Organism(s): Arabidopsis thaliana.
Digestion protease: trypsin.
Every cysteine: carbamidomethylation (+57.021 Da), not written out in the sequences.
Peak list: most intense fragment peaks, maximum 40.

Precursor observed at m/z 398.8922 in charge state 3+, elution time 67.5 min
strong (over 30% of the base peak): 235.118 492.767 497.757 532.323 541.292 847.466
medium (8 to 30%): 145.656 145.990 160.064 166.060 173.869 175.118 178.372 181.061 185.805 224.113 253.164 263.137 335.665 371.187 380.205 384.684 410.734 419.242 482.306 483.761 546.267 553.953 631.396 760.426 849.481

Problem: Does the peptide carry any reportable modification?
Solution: Nope.

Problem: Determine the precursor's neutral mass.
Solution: 1193.655 Da, i.e. (m/z − 1.00728) × 3.

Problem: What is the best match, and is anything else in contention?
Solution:
1) LPHSEVLRPF (prob. 0.99)

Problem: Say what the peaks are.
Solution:
| m/z | ion |
|---|---|
| 235.118 | internal PH |
| 263.137 | y_2 |
| 419.242 | y_3 |
| 483.761 | y_8-H2O^2 |
| 492.767 | y_8^2 |
| 532.323 | y_4 |
| 541.292 | y_9^2 |
| 546.267 | b_5-H2O |
| 631.396 | y_5 |
| 760.426 | y_6 |
| 847.466 | y_7 |

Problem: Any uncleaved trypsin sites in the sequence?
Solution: No, none.

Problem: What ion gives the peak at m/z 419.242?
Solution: The signal at m/z 419.242 corresponds to y_3, namely the last 3 residues (RPF), charge 1+.

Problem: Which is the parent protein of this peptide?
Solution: (thale cress) hypothetical protein (AT9943_LOCUS17649, A0A7G2F699), residues 593 to 602 (shared; other genes: 10).